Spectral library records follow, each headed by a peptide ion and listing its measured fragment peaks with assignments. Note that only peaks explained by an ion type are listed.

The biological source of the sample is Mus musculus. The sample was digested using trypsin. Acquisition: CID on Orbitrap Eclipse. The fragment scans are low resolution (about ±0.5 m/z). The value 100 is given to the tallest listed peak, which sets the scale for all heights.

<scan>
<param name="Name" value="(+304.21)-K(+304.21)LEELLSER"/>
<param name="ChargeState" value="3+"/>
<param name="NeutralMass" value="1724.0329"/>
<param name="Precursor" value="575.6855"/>
<peaks>
  <pt x="369.3" ab="16" annotation="b1^2"/>
  <pt x="490.5" ab="27" annotation="b3^2"/>
  <pt x="555.0" ab="54" annotation="b4^2"/>
  <pt x="611.5" ab="37" annotation="b5^2"/>
  <pt x="617.5" ab="24" annotation="y5"/>
  <pt x="668.0" ab="34" annotation="b6^2"/>
  <pt x="746.5" ab="18" annotation="y6"/>
  <pt x="767.0" ab="37" annotation="b8-18^2"/>
  <pt x="776.2" ab="100" annotation="b8^2"/>
  <pt x="988.5" ab="19" annotation="y8"/>
  <pt x="989.6" ab="8" annotation="y8 iso1"/>
</peaks>
</scan>
Match confidence: very high

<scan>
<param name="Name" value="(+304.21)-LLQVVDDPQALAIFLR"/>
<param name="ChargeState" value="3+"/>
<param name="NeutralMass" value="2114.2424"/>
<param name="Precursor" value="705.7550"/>
<peaks>
  <pt x="288.2" ab="15" annotation="y2"/>
  <pt x="435.4" ab="71" annotation="y3"/>
  <pt x="514.9" ab="52" annotation="y9^2"/>
  <pt x="548.5" ab="30" annotation="y4"/>
  <pt x="572.3" ab="9" annotation="y10^2"/>
  <pt x="619.5" ab="34" annotation="y5"/>
  <pt x="659.4" ab="31" annotation="b3"/>
  <pt x="660.5" ab="11" annotation="b3 iso1"/>
  <pt x="679.4" ab="21" annotation="y12^2"/>
  <pt x="692.4" ab="71" annotation="b10^2"/>
  <pt x="729.0" ab="15" annotation="y13^2"/>
  <pt x="732.5" ab="19" annotation="y6"/>
  <pt x="749.0" ab="51" annotation="b11^2"/>
  <pt x="758.6" ab="28" annotation="b4"/>
  <pt x="775.7" ab="21" annotation="b12-18^2"/>
  <pt x="784.4" ab="94" annotation="b12^2"/>
  <pt x="803.5" ab="18" annotation="y7"/>
  <pt x="841.1" ab="100" annotation="b13^2"/>
  <pt x="857.6" ab="16" annotation="b5"/>
  <pt x="914.5" ab="30" annotation="b14^2 or y8-17"/>
  <pt x="931.6" ab="11" annotation="y8"/>
  <pt x="971.1" ab="31" annotation="b15^2"/>
  <pt x="1028.5" ab="34" annotation="y9"/>
  <pt x="1087.7" ab="40" annotation="b7"/>
  <pt x="1258.9" ab="30" annotation="y11"/>
</peaks>
</scan>
Match confidence: very high

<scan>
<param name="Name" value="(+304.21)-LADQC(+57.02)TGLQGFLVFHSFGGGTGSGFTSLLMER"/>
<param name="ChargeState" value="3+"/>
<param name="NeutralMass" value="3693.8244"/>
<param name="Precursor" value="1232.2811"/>
<peaks>
  <pt x="418.5" ab="45" annotation="b1"/>
  <pt x="604.4" ab="100" annotation="b3"/>
  <pt x="748.4" ab="34" annotation="y6"/>
  <pt x="892.6" ab="51" annotation="b5"/>
  <pt x="921.0" ab="41" annotation="y18^2"/>
  <pt x="993.6" ab="33" annotation="b6"/>
  <pt x="994.5" ab="51" annotation="y19^2"/>
  <pt x="1050.6" ab="40" annotation="b7"/>
  <pt x="1163.6" ab="54" annotation="b8"/>
  <pt x="1291.7" ab="38" annotation="b9"/>
  <pt x="1355.9" ab="34" annotation="y13"/>
  <pt x="1412.8" ab="41" annotation="y14"/>
  <pt x="1413.7" ab="42" annotation="y14 iso1"/>
  <pt x="1469.7" ab="66" annotation="y15"/>
  <pt x="1470.7" ab="61" annotation="y15 iso1"/>
  <pt x="1495.8" ab="35" annotation="b11"/>
  <pt x="1608.8" ab="35" annotation="b12"/>
  <pt x="1616.8" ab="53" annotation="y16"/>
  <pt x="1703.7" ab="55" annotation="y17"/>
  <pt x="1840.8" ab="42" annotation="y18"/>
</peaks>
</scan>
Match confidence: very high

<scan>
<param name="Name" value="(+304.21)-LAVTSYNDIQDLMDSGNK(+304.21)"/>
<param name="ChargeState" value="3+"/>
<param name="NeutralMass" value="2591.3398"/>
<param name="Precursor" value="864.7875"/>
<peaks>
  <pt x="418.4" ab="9" annotation="b1"/>
  <pt x="451.4" ab="26" annotation="y1"/>
  <pt x="548.4" ab="7" annotation="y2-17"/>
  <pt x="565.6" ab="32" annotation="y2"/>
  <pt x="588.5" ab="33" annotation="b3"/>
  <pt x="589.4" ab="8" annotation="b3 iso1"/>
  <pt x="604.4" ab="6" annotation="y3-18"/>
  <pt x="622.4" ab="40" annotation="y3"/>
  <pt x="623.4" ab="11" annotation="y3 iso1"/>
  <pt x="641.3" ab="18" annotation="b9^2"/>
  <pt x="656.6" ab="8" annotation="y9^2"/>
  <pt x="689.4" ab="12" annotation="b4"/>
  <pt x="690.4" ab="7" annotation="b4 iso1"/>
  <pt x="692.6" ab="9" annotation="y4-17"/>
  <pt x="705.7" ab="13" annotation="b10^2"/>
  <pt x="709.4" ab="34" annotation="y4"/>
  <pt x="710.5" ab="10" annotation="y4 iso1"/>
  <pt x="754.1" ab="12" annotation="b11-18^2"/>
  <pt x="763.2" ab="71" annotation="b11^2"/>
  <pt x="776.5" ab="9" annotation="b5"/>
  <pt x="806.3" ab="22" annotation="y5-18"/>
  <pt x="810.7" ab="8" annotation="b12-18^2"/>
  <pt x="819.7" ab="100" annotation="b12^2"/>
  <pt x="824.5" ab="59" annotation="y5"/>
  <pt x="825.6" ab="24" annotation="y5 iso1"/>
  <pt x="885.4" ab="36" annotation="b13^2"/>
  <pt x="921.7" ab="5" annotation="b6-18"/>
  <pt x="933.8" ab="8" annotation="b14-18^2"/>
  <pt x="937.4" ab="11" annotation="y6-18"/>
  <pt x="938.5" ab="20" annotation="y6-17"/>
  <pt x="955.5" ab="32" annotation="y6"/>
  <pt x="956.4" ab="13" annotation="y6 iso1"/>
  <pt x="986.3" ab="87" annotation="b15^2"/>
  <pt x="1053.8" ab="15" annotation="b7"/>
  <pt x="1054.7" ab="10" annotation="b7 iso1"/>
  <pt x="1062.9" ab="5" annotation="b17-18^2"/>
  <pt x="1072.0" ab="10" annotation="b17^2"/>
  <pt x="1168.6" ab="18" annotation="b8"/>
  <pt x="1169.8" ab="6" annotation="b8 iso1"/>
  <pt x="1183.7" ab="14" annotation="y8"/>
  <pt x="1281.8" ab="30" annotation="b9"/>
  <pt x="1282.7" ab="27" annotation="b9 iso1"/>
  <pt x="1409.8" ab="11" annotation="b10"/>
  <pt x="1410.8" ab="7" annotation="b10 iso1"/>
  <pt x="1524.8" ab="10" annotation="b11"/>
  <pt x="1638.0" ab="6" annotation="b12"/>
  <pt x="1639.0" ab="7" annotation="b12 iso1"/>
</peaks>
</scan>
Match confidence: very high

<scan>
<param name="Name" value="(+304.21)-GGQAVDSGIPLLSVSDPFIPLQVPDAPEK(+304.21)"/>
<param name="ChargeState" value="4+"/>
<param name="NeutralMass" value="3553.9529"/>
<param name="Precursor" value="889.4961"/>
<peaks>
  <pt x="339.4" ab="11" annotation="y3^2"/>
  <pt x="451.1" ab="7" annotation="y1"/>
  <pt x="481.0" ab="43" annotation="y6^2"/>
  <pt x="677.4" ab="56" annotation="y3"/>
  <pt x="678.5" ab="27" annotation="y3 iso1"/>
  <pt x="699.4" ab="39" annotation="b5-18 or y10^2"/>
  <pt x="706.9" ab="35" annotation="b12^2"/>
  <pt x="717.2" ab="10" annotation="b5"/>
  <pt x="748.6" ab="8" annotation="y4"/>
  <pt x="750.4" ab="15" annotation="b13^2"/>
  <pt x="790.9" ab="32" annotation="b14-18^2"/>
  <pt x="800.2" ab="7" annotation="b14^2"/>
  <pt x="843.9" ab="64" annotation="b15^2"/>
  <pt x="878.3" ab="55" annotation="y13^2"/>
  <pt x="935.9" ab="77" annotation="y14^2"/>
  <pt x="960.6" ab="100" annotation="y6"/>
  <pt x="961.6" ab="31" annotation="y6 iso1"/>
  <pt x="979.0" ab="36" annotation="y15^2"/>
  <pt x="1072.4" ab="11" annotation="y17^2"/>
  <pt x="1079.5" ab="15" annotation="b19^2"/>
  <pt x="1089.6" ab="77" annotation="b9"/>
  <pt x="1090.6" ab="44" annotation="b9 iso1"/>
  <pt x="1234.1" ab="20" annotation="y20^2"/>
  <pt x="1290.4" ab="8" annotation="y21^2"/>
  <pt x="1300.7" ab="7" annotation="y9"/>
</peaks>
</scan>
Match confidence: very high

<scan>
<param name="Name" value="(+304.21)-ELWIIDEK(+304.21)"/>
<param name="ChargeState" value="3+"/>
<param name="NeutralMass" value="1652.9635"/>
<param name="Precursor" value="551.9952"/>
<peaks>
  <pt x="348.3" ab="9" annotation="y3^2"/>
  <pt x="404.8" ab="33" annotation="y4^2"/>
  <pt x="423.9" ab="57" annotation="b4^2"/>
  <pt x="451.4" ab="73" annotation="y1"/>
  <pt x="452.5" ab="8" annotation="y1 iso1"/>
  <pt x="480.4" ab="100" annotation="b5^2"/>
  <pt x="537.7" ab="16" annotation="b6^2"/>
  <pt x="562.4" ab="2" annotation="y2-18"/>
  <pt x="580.5" ab="29" annotation="y2"/>
  <pt x="602.3" ab="45" annotation="b7^2"/>
  <pt x="677.5" ab="11" annotation="y3-18"/>
  <pt x="678.4" ab="2" annotation="y3-18 iso1"/>
  <pt x="695.4" ab="56" annotation="y3"/>
  <pt x="696.3" ab="6" annotation="y3 iso1"/>
  <pt x="733.6" ab="24" annotation="b3"/>
  <pt x="734.5" ab="4" annotation="b3 iso1"/>
  <pt x="808.6" ab="12" annotation="y4"/>
  <pt x="846.7" ab="77" annotation="b4"/>
  <pt x="959.6" ab="13" annotation="b5"/>
  <pt x="960.5" ab="2" annotation="b5 iso1"/>
  <pt x="1074.7" ab="2" annotation="b6"/>
</peaks>
</scan>
Match confidence: very high